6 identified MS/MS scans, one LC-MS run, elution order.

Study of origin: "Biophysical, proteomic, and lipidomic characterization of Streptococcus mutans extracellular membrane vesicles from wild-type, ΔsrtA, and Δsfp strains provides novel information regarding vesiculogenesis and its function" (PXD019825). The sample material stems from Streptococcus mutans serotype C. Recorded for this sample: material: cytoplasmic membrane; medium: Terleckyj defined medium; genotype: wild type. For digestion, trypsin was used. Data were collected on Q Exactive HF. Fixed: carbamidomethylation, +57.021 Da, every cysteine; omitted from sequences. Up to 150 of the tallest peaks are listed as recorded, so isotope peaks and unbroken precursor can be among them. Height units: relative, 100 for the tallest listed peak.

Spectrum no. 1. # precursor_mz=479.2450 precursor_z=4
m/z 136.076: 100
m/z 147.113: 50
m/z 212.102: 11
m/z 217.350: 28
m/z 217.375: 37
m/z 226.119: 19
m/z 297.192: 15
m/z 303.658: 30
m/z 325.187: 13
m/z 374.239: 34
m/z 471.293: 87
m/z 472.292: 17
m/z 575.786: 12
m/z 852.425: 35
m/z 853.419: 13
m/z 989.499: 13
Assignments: 136.076 immonium Y | 147.113 y1+ | 212.102 PGG internal | 325.187 PGGL internal | 374.239 y4+ | 471.293 y5+ | 472.292 y5+ M+1 | 852.425 y8+ | 989.499 y9+
Hits: {"AANKIYYTHSMYPGGLK": "good, 90%"}

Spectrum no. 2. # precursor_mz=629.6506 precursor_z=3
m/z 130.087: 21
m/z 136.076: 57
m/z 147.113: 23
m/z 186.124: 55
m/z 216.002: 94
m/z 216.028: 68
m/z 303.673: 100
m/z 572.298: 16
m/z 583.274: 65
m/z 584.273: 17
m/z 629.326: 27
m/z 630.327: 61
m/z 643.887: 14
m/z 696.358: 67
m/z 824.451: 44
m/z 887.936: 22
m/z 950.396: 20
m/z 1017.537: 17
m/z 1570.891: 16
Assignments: 130.087 y1-NH3+ | 136.076 immonium Y | 147.113 y1+ | 186.124 GK internal | 583.274 y5+ | 584.273 y5+ M+1 | 696.358 y6+ | 824.451 y7+
Hits: {"IGKEDYDELKIGESYK": "good, 90%"}

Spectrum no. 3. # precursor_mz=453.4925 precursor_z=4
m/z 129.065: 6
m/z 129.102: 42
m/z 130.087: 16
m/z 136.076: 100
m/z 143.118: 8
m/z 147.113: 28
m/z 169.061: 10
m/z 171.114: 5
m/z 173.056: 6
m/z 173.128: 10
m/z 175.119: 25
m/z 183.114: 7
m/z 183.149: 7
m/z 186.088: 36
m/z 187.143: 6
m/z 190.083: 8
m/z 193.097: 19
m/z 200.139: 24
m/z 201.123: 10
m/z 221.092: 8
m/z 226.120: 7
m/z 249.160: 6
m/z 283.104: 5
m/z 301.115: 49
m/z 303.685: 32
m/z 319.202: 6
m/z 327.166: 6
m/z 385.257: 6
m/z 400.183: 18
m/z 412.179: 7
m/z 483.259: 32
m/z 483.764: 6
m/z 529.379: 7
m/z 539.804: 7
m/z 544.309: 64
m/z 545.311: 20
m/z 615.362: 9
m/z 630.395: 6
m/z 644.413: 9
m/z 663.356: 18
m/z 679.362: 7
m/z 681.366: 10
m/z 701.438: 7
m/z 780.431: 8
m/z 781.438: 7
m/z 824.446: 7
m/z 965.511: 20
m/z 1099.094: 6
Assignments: 129.102 y1-H2O+ | 130.087 y1-NH3+ | 136.076 immonium Y | 143.118 IG-CO internal | 147.113 y1+ | 171.114 IG internal | 173.056 b2+ | 186.088 GQ internal | 193.097 GY-CO internal | 200.139 y2-H2O+ | 201.123 y2-NH3+ | 221.092 GY internal | 226.120 PQ internal | 283.104 b3-H2O+ | 301.115 b3+ | 319.202 y3+ | 327.166 PQT internal | 400.183 b4+ | 483.259 y9++ | 483.764 y9++ M+1 | 539.804 y10++ | 544.309 y5+ | 545.311 y5+ M+1 | 663.356 y6-H2O+ | 681.366 y6+ | 780.431 y7+ | 781.438 y7+ M+1 | 965.511 y9+
Hits: {"DGQVIGYLGQVHPQTAK": "firm, 99%"}

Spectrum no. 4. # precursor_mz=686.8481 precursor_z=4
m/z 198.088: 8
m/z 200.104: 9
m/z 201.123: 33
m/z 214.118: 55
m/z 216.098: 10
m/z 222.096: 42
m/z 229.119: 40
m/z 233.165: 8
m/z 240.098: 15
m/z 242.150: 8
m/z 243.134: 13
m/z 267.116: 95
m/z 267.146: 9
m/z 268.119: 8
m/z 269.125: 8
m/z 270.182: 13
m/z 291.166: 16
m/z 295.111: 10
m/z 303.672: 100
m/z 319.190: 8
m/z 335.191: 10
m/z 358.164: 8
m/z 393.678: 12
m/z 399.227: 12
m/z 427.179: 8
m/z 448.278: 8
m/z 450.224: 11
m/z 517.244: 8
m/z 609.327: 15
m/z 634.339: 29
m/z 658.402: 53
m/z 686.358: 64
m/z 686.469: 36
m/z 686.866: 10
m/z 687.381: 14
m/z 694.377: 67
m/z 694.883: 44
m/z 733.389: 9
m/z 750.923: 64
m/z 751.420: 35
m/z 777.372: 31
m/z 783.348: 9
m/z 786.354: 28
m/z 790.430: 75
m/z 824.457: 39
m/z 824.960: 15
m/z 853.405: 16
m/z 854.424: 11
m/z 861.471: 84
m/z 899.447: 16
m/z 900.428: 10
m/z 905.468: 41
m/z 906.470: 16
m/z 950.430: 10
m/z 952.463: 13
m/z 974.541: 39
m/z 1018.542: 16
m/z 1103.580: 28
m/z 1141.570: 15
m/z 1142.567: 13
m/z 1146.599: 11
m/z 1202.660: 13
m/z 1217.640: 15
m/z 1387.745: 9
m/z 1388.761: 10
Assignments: 242.150 GLA internal | 267.116 a2+ | 268.119 a2+ M+1 | 269.125 PNG internal | 291.166 y3+ | 295.111 b2+ | 609.327 y11++ | 694.377 y13++ | 694.883 y13++ M+1 | 750.923 y14++ | 751.420 y14++ M+1 | 777.372 y7+ | 824.457 y15++ | 824.960 y15++ M+1 | 905.468 y8+ | 906.470 y8+ M+1 | 1018.542 y9+ | 1146.599 y10+ | 1217.640 y11+ | 1387.745 y13+
Hits: {"MYPNGTFASQFIGLAQIKENKDGSK": "good, 90%"}

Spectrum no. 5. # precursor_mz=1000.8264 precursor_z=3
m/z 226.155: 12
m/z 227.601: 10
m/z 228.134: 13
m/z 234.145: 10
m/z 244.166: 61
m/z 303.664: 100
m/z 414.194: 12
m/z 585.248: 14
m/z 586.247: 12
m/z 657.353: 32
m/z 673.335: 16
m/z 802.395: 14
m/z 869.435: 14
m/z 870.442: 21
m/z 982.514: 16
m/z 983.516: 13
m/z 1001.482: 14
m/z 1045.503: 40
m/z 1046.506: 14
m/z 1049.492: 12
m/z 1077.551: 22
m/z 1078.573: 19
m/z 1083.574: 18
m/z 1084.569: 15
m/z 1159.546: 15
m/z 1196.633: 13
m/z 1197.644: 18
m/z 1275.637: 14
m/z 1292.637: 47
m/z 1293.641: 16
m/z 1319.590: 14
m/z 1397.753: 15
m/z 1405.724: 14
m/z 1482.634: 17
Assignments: 226.155 y2-H2O+ | 228.134 IN internal | 244.166 y2+ | 414.194 LGQD internal | 657.353 y6+ | 673.335 b5+ | 802.395 b6+ | 1045.503 b9+ | 1046.506 b9+ M+1 | 1077.551 y10+ | 1159.546 b10+ | 1292.637 y12+ | 1293.641 y12+ M+1 | 1319.590 b11+ | 1405.724 y13+ | 1482.634 b12+
Hits: {"FQHLFESGVNCYIINTGSYLGQDIPK": "good, 90%"}

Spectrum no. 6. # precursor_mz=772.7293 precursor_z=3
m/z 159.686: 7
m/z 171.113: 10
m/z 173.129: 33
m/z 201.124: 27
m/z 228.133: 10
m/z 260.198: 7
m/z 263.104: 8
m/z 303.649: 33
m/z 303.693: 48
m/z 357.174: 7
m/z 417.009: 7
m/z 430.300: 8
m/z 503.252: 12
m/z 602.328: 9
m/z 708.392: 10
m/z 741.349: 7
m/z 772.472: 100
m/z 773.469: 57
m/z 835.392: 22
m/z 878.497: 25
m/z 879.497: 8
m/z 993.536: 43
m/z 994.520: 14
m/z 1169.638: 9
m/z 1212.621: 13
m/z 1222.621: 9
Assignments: 260.198 y2+ | 430.300 y4+ | 708.392 y6+ | 835.392 b7+ | 878.497 y8+ | 879.497 y8+ M+1 | 993.536 y9+
Hits: {"DSKNYLNLFDIDGLDYGLIK": "good, 90%"}